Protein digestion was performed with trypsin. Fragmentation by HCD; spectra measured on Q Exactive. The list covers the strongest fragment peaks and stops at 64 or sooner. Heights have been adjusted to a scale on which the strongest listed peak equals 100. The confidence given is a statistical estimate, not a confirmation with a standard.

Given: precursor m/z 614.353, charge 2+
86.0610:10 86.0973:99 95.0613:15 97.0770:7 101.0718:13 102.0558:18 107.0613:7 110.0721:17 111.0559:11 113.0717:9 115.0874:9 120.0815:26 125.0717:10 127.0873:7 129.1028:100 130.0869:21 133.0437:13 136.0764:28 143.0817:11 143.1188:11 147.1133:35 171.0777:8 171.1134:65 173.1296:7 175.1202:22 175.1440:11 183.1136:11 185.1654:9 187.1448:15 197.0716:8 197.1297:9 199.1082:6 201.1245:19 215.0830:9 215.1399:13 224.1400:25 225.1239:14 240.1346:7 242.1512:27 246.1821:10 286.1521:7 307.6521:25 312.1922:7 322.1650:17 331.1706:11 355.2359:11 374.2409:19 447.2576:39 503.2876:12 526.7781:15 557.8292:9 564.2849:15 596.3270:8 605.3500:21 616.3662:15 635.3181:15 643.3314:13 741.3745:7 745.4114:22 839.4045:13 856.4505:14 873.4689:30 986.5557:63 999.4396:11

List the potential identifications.
[Acetyl]-AKLQELEGAVK (0.85)

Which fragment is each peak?
| m/z | ion |
|---|---|
| 86.0610 | a1 |
| 86.0973 | imm. L/I |
| 101.0718 | imm. Q |
| 102.0558 | imm. E |
| 129.1028 | y1-H2O |
| 130.0869 | y1-NH3 |
| 147.1133 | y1 |
| 224.1400 | b2-H2O |
| 225.1239 | b2-NH3 |
| 242.1512 | b2 |
| 246.1821 | y2 |
| 355.2359 | b3 |
| 374.2409 | y4 |
| 503.2876 | y5 |
| 557.8292 | y10++ |
| 605.3500 | p-H2O++ |
| 616.3662 | y6 |
| 745.4114 | y7 |
| 856.4505 | y8-NH3 |
| 873.4689 | y8 |
| 986.5557 | y9 |